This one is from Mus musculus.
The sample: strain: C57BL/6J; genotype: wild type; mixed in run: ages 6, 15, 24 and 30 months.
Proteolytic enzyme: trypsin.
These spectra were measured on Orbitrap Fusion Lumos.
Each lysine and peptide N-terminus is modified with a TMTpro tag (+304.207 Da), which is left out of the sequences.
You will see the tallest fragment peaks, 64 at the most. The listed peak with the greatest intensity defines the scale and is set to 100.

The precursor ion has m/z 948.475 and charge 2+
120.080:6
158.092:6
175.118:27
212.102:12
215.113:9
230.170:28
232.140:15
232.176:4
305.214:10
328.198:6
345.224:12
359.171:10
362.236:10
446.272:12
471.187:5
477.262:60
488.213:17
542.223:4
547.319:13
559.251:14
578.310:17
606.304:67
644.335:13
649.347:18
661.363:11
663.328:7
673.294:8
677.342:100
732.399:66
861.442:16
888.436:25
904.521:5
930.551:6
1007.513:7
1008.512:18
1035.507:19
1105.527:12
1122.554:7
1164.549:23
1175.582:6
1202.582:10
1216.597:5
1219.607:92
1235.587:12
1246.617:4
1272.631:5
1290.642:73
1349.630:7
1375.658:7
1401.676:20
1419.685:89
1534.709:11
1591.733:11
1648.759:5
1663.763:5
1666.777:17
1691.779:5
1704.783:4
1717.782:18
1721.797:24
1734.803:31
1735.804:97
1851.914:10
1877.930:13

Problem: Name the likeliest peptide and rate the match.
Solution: GDEAPNFEANTTIGR [very strong, 99%]

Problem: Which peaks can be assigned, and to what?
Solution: 175.118 -> y1 | 232.140 -> y2 | 345.224 -> y3 | 446.272 -> y4 | 547.319 -> y5 | 661.363 -> y6 | 732.399 -> y7 | 861.442 -> y8 | 1008.512 -> y9 | 1122.554 -> y10 | 1219.607 -> y11 | 1290.642 -> y12 | 1419.685 -> y13 | 1534.709 -> y14 | 362.236 -> b1 | 477.262 -> b2 | 606.304 -> b3 | 677.342 -> b4 | 888.436 -> b6 | 1035.507 -> b7 | 1164.549 -> b8 | 1235.587 -> b9 | 1349.630 -> b10 | 158.092 -> y1-NH3 | 215.113 -> y2-NH3 | 328.198 -> y3-NH3 | 644.335 -> y6-NH3 | 1105.527 -> y10-NH3 | 1202.582 -> y11-NH3 | 1272.631 -> y12-H2O | 1401.676 -> y13-H2O | 578.310 -> a3 | 649.347 -> a4 | 1007.513 -> a7 | 212.102 -> int PN | 359.171 -> int PNF | 488.213 -> int PNFE | 559.251 -> int PNFEA | 673.294 -> int PNFEAN | 120.080 -> imm(F) | 305.214 -> tag ion

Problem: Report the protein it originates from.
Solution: Peroxiredoxin-6 (Prdx6, O08709), residues 8 to 22.

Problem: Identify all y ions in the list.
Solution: y1, y2, y3, y4, y5, y6, y7, y8, y9, y10, y11, y12, y13 and y14.